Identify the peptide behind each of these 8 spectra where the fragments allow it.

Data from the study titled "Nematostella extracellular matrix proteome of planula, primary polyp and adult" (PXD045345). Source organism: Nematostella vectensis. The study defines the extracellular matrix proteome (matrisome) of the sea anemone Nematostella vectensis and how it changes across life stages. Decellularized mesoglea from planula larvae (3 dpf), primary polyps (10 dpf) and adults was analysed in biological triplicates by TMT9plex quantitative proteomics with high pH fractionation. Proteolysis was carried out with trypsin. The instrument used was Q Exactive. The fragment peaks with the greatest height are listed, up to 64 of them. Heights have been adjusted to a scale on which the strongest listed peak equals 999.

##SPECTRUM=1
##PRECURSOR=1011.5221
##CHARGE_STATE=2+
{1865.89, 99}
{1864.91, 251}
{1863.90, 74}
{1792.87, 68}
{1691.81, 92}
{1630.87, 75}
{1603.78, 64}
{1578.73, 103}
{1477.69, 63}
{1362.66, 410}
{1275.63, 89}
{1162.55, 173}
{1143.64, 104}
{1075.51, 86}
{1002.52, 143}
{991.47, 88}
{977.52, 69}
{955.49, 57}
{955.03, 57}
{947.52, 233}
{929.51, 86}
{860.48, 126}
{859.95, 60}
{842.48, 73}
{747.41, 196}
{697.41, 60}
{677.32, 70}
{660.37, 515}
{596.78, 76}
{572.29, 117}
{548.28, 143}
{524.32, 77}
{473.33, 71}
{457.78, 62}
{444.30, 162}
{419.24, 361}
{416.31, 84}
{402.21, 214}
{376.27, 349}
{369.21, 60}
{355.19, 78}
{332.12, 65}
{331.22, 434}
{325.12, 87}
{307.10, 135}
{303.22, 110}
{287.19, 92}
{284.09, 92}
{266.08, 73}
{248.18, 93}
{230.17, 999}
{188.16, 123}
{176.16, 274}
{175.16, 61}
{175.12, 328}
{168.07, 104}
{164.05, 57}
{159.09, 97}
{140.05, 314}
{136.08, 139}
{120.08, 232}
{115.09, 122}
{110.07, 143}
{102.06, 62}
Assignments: intact tag 230.17; b(4) 660.37; b(1) 331.22; y(11) 1362.66; y(3) 419.24; y(1) 175.12; b(7) 947.52; F immonium 120.08; y(3)-NH3 402.21; b(5) 747.41; y(9) 1162.55; b(2) 444.30; y(4) 548.28; p-H2O^2 1002.52; b(6) 860.48; a(1) 303.22; b(9) 1143.64; y(13) 1578.73; W immonium 159.09; y(14) 1691.81; y(10) 1275.63; y(8) 1075.51; b(7)-H2O 929.51; a(2) 416.31; b(6)-H2O 842.48; y(5) 677.32; internal W(ox)E 332.12; y(12) 1477.69; E immonium 102.06
Best hit: (tmt)-TITDSISPVW(ox)EEPFR
Probability correct: 0.85
Could also be: (tmt)-TITDSISP(ox)VWEEPFR (0.05)
Precursor mass error: -0.6 ppm; Backbone bonds with an ion: 12 of 14; Taxon: Nematostella vectensis

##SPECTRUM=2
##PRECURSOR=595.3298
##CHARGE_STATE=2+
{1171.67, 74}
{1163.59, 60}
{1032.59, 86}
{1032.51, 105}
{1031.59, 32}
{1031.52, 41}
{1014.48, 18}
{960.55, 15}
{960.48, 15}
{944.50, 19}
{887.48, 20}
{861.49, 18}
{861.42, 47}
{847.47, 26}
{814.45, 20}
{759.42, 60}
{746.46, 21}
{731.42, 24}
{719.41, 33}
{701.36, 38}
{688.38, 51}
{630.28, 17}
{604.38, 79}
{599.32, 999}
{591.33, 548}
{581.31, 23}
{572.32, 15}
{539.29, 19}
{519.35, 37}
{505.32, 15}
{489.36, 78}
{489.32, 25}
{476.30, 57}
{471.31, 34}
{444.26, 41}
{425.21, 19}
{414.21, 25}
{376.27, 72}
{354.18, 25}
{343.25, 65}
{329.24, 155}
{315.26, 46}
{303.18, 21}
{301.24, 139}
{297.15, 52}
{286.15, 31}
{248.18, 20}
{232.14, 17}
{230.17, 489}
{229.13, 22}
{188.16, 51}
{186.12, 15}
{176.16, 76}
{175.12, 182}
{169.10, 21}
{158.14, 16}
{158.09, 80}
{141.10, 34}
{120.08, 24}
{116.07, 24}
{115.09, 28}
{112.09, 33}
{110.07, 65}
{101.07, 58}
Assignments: y(6) 599.32; b(3) 591.33; intact tag 230.17; y(1) 175.12; b(1) 329.24; a(1) 301.24; y(1)-NH3 158.09; b(5) 759.42; Q immonium 101.07; b(2) 476.30; internal PAQ 297.15; b(4) 688.38; y(8) 861.42; internal PA-CO 141.10; R-NH3 immonium 112.09; y(3)-NH3 286.15; y(4)-NH3 414.21; internal PAQG 354.18; a(5) 731.42; F immonium 120.08; y(2)-NH3 229.13; internal PA 169.10; y(3) 303.18; b(6) 887.48; internal PAQGA 425.21; b(7) 944.50
Best hit: (tmt)-VFDPAQGAR
Probability correct: 0.99
Could also be: n/a
Precursor mass error: -0.3 ppm; Backbone bonds with an ion: 8 of 8; Taxon: Nematostella vectensis

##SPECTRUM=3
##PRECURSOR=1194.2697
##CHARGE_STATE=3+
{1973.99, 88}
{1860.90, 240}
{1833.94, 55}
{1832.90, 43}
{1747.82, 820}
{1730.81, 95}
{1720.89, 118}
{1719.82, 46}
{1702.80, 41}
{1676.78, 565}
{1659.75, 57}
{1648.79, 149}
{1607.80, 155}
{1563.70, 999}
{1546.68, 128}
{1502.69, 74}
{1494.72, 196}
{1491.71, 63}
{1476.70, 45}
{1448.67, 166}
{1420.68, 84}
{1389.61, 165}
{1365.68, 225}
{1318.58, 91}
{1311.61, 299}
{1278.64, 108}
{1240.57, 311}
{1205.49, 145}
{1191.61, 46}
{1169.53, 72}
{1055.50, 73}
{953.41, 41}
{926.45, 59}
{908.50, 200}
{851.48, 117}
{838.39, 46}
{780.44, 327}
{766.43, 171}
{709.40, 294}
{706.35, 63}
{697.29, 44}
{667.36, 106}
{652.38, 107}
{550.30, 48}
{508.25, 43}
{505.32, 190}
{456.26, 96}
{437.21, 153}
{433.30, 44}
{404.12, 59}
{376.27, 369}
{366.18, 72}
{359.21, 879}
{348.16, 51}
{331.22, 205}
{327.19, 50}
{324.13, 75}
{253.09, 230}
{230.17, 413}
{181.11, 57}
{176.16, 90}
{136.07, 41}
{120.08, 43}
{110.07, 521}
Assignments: b(12) 1563.70; b(1) 359.21; b(14) 1747.82; b(13) 1676.78; H immonium 110.07; intact tag 230.17; y(1) 376.27; y(5) 780.44; b(9) 1240.57; b(10) 1311.61; y(4) 709.40; b(15) 1860.90; internal HD 253.09; y(12) 1365.68; a(1) 331.22; y(7) 908.50; y(13) 1494.72; y(2) 505.32; b(5) 766.43; b(11) 1448.67; y(14) 1607.80; internal AHDL 437.21; a(13) 1648.79; b(12)-NH3 1546.68; y(15) 1720.89; y(6) 851.48; y(11) 1278.64; y(3) 652.38; b(4) 667.36; b(2) 456.26; b(16) 1973.99; a(11) 1420.68; internal AHD 324.13; b(7) 1055.50; internal HDL 366.18; b(8) 1169.53; internal C(cam)EN 404.12; b(6) 926.45; b(13)-NH3 1659.75; a(14) 1719.82; y(10) 1191.61; y(13)-H2O 1476.70; internal PPNVC(cam)E 697.29; F immonium 120.08; a(15) 1832.90
Best hit: (tmt)-EPPNVC(cam)ENAAHDLAILIESSD(-h2o)SVGAAGFEK(tmt)
Probability correct: 0.60
Could also be: (tmt)-EPPNVC(cam)ENAAHDLAILIESSDS(-h2o)VGAAGFEK(tmt) (0.20)

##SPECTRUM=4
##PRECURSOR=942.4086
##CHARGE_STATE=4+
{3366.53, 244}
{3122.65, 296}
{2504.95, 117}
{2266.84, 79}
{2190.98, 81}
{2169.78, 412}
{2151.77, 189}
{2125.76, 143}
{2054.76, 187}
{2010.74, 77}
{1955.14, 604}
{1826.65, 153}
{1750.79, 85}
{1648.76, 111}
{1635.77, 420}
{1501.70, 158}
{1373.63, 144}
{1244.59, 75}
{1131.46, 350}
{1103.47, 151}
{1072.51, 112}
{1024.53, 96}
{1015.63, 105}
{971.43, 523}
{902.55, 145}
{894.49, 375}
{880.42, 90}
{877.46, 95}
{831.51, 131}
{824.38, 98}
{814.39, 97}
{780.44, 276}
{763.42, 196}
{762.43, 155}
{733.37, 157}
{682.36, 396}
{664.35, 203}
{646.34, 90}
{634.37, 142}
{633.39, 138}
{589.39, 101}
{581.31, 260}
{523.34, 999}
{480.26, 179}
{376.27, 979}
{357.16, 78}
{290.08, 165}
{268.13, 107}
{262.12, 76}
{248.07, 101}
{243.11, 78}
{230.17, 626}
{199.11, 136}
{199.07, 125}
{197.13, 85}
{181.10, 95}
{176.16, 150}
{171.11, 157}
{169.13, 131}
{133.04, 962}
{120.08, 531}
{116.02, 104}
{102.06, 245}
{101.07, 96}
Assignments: y(2) 523.34; y(1) 376.27; C(cam) immonium 133.04; intact tag 230.17; F immonium 120.08; b(6) 971.43; b(16) 2169.78; b(4) 682.36; y(5) 894.49; b(7) 1131.46; y(4) 780.44; b(3) 581.31; E immonium 102.06; b(4)-H2O 664.35; y(4)-NH3 763.42; b(16)-H2O 2151.77; b(15) 2054.76; b(2) 480.26; internal C(cam)E 290.08; internal PT-CO 171.11; y(4)-H2O 762.43; b(13) 1826.65; a(7) 1103.47; y(3)-H2O 634.37; internal PT 199.11; internal PV-CO 169.13; internal SC(cam) 248.07; b(5)-H2O 824.38; y(6)-NH3 1024.53; Q immonium 101.07; y(5)-NH3 877.46; internal PT-H2O 181.10; internal PV 197.13; y(16) 2190.98; b(17) 2266.84; internal NQ 243.11; internal PVC(cam) 357.16; internal FN 262.12
Best hit: (tmt)-SYTTC(cam)EC(cam)PTSC(cam)PDLDDPVC(cam)SIFNQEFK(tmt) and a calcium ion in place of two protons (+37.947 Da), position not fixed by the fragments
Probability correct: 0.90
Could also be: n/a
Taxon: Nematostella vectensis

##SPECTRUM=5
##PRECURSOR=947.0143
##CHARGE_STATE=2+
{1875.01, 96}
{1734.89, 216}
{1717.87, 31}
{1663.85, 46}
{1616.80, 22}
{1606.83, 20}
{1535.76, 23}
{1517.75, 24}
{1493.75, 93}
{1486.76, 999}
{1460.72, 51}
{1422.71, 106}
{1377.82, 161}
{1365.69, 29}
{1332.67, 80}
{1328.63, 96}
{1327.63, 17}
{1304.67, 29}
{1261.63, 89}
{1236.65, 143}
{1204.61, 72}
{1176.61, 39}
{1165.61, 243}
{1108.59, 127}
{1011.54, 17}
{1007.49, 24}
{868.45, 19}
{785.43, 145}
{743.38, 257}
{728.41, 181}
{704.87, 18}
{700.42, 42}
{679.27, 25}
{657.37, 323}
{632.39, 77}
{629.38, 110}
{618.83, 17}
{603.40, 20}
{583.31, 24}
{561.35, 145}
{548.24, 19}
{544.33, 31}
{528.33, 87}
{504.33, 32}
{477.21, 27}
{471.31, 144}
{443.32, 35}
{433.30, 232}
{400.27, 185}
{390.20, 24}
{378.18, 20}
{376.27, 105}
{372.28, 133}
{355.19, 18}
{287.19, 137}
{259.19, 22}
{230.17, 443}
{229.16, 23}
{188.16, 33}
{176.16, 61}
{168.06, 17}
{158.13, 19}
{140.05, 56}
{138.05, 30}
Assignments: intact tag 230.17; b(5) 657.37; y(11) 1165.61; y(2) 433.30; b(2) 400.27; b(6) 728.41; y(3) 561.35; b(7) 785.43; b(3) 471.31; y(12) 1236.65; b(1) 287.19; a(2) 372.28; y(10) 1108.59; a(5) 629.38; y(14) 1422.71; y(1) 376.27; y(15) 1493.75; b(13) 1261.63; b(4) 528.33; b(14) 1332.67; y(4) 632.39; b(12) 1204.61; b(15) 1460.72; a(6) 700.42; a(12) 1176.61; a(3) 443.32; y(3)-NH3 544.33; a(14) 1304.67; y(13) 1365.69; internal PD(-h2o)GPAG 477.21; b(16) 1517.75; y(11)^2 583.31; a(1) 259.19; y(16) 1606.83; y(9) 1011.54; y(12)^2 618.83
Best hit: (tmt)-GIAGEAGPD(-h2o)GPAGAQGK(tmt)
Probability correct: 0.85
Could also be: n/a
Precursor mass error: -0.9 ppm; Backbone bonds with an ion: 13 of 16; Taxon: Nematostella vectensis

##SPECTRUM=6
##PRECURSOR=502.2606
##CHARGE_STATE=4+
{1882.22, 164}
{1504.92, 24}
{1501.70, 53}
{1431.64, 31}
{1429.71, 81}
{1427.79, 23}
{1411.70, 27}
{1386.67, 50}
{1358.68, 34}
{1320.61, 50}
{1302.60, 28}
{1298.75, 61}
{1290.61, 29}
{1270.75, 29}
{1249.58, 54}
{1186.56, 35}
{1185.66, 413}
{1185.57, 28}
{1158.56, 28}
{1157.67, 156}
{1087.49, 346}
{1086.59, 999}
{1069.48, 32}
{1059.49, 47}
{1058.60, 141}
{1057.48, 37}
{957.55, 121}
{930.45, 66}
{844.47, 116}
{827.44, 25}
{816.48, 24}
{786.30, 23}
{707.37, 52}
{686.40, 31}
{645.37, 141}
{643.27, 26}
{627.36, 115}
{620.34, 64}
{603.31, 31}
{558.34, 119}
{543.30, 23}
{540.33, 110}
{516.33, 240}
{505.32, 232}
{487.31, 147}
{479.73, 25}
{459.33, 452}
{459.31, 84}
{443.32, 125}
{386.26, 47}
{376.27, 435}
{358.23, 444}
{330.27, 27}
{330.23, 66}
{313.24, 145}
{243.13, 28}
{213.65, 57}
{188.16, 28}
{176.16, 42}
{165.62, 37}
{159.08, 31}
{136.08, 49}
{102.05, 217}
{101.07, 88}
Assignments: b(1) 358.23; y(1) 376.27; b(7) 1087.49; y(2) 505.32; E immonium 102.05; y(2)-H2O 487.31; a(2) 443.32; b(3) 558.34; b(3)-H2O 540.33; Q immonium 101.07; a(1) 330.23; y(3) 620.34; y(8) 1249.58; b(11) 1501.70; y(4) 707.37; y(9) 1320.61; b(10) 1386.67; Y immonium 136.08; a(7) 1059.49; b(8) 1186.56; a(10) 1358.68; b(7)-H2O 1069.48; y(10)-NH3 1431.64; y(3)-NH3 603.31; b(4) 686.40; a(8) 1158.56; y(9)-H2O 1302.60
Best hit: (tmt)-QISQAYEVLSDEK(tmt) plus a potassium ion in place of a proton (+37.956 Da), site not determined
Probability correct: 0.90
Could also be: n/a
Taxon: Nematostella vectensis

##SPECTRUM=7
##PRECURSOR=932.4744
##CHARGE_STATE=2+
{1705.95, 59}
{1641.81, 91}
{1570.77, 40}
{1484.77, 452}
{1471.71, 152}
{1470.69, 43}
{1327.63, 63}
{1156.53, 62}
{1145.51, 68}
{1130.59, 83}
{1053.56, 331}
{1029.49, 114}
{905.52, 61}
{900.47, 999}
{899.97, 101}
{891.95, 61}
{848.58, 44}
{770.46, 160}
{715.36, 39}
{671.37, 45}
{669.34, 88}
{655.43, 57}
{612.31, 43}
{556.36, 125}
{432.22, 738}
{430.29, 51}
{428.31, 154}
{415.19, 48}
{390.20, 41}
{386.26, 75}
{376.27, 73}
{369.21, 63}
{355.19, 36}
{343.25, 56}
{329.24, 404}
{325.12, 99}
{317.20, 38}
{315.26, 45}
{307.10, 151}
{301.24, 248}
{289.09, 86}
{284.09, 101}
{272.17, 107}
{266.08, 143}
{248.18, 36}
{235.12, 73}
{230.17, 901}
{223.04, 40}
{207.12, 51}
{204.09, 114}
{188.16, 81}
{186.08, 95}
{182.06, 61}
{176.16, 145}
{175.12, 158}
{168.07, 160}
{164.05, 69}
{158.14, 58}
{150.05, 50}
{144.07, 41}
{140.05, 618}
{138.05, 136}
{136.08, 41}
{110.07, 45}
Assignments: p-CH4SO^2 M+1 900.47; intact tag 230.17; b(1) 329.24; a(1) 301.24; b(5) 770.46; y(1) 175.12; b(2) 428.31; b(3) 556.36; y(8)-CH4SO 1029.49; y(2) 272.17; p-CH4SO^2 899.97; y(5) 669.34; b(8)-CH4SO 1130.59; b(4) 655.43; H immonium 110.07; Y immonium 136.08
Best hit: (tmt)-VVQVDYM(ox)NPHYPR as its M+1 isotope
Probability correct: 0.98
Could also be: n/a
Backbone bonds with an ion: 8 of 12; Taxon: Nematostella vectensis

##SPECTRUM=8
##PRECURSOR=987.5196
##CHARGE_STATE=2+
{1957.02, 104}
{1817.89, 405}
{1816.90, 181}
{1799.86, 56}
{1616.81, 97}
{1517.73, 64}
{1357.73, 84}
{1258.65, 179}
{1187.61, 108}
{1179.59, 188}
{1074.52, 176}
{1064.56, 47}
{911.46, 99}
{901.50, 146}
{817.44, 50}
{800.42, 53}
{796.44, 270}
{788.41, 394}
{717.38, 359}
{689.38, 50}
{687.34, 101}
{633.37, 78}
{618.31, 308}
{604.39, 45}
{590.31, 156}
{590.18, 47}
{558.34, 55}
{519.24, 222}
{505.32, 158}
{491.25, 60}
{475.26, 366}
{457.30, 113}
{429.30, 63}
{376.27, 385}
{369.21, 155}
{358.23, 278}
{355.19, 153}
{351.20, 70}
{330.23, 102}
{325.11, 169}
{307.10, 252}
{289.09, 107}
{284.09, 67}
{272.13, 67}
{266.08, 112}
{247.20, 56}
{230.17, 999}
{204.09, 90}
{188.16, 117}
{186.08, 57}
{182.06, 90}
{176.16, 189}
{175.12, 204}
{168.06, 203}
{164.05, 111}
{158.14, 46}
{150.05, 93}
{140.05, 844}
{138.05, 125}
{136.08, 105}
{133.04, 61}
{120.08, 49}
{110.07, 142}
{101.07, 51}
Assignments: intact tag 230.17; y(4) 475.26; b(1) 358.23; y(1) 175.12; b(2) 457.30; a(1) 330.23; y(6) 687.34; y(8)-H2O 911.46; y(2)-NH3 272.13; a(2) 429.30; C(cam) immonium 133.04; b(3) 558.34; y(7) 800.42; Q immonium 101.07; b(5) 817.44
Best hit: (tmt)-QVTC(cam)VINELPDSVNR as its M+1 isotope
Probability correct: 0.85
Could also be: (tmt)-QVTC(cam)VIN(deam)ELPDSVNR (0.05)
Backbone bonds with an ion: 8 of 14; Taxon: Nematostella vectensis